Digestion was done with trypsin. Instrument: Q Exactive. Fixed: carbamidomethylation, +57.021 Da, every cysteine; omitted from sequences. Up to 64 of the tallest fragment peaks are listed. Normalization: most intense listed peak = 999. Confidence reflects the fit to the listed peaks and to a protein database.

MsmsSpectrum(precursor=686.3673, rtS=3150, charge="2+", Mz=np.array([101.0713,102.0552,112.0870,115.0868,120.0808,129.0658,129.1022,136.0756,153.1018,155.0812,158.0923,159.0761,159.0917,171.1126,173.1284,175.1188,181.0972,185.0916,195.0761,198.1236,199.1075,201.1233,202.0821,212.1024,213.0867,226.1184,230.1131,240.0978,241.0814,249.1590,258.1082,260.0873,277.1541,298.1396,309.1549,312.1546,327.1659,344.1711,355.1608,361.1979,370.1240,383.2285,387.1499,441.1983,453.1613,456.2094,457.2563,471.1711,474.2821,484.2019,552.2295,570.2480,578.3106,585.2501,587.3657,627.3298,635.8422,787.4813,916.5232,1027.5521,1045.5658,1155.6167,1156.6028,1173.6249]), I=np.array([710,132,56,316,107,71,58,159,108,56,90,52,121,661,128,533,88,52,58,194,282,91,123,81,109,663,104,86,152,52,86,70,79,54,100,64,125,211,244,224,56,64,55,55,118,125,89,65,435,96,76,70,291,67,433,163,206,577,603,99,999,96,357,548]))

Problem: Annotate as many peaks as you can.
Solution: y1 +R at 175.12 | y2 +W at 361.20 | y3 +L at 474.28 | y4 +I at 587.37 | y6 +TV at 787.48 | y7 +E at 916.52 | y8 +E at 1045.57 | y9 +Q at 1173.62 | y10++ +P at 635.84 | b2 +TP at 199.11 | b3 +Q at 327.17 | b4 +E at 456.21 | b5 +E at 585.25 | y1-NH3 at 158.09 | y2-NH3 at 344.17 | y3-NH3 at 457.26 | y8-H2O at 1027.55 | y9-H2O at 1155.62 | y9-NH3 at 1156.60 | y9-H2O++ at 578.31 | y10-NH3++ at 627.33 | b2-H2O at 181.10 | b3-H2O at 309.15 | a2 at 171.11 | int TV-CO at 173.13 | int PQ-CO at 198.12 | int TV at 201.12 | int PQ at 226.12 | int QE-CO at 230.11 | int QE-H2O at 240.10 | int QE at 258.11 | int PQE at 355.16 | int QEE at 387.15 | int PQEE at 484.20 | immonium Q at 101.07 | immonium E at 102.06 | immonium R-NH3 at 112.09 | immonium W at 159.09

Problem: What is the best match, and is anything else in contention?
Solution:
* TPQEETVILWR 0.99

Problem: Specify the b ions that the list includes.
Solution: b2, b3, b4 and b5.

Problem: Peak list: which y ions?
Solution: y1, y2, y3, y4, y6, y7, y8, y9 and y10.

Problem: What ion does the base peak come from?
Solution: The signal at m/z 1045.5658 is annotated y8: the last 8 residues (EETVILWR), charge 1+.

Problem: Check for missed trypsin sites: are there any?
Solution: Missed cleavages: none.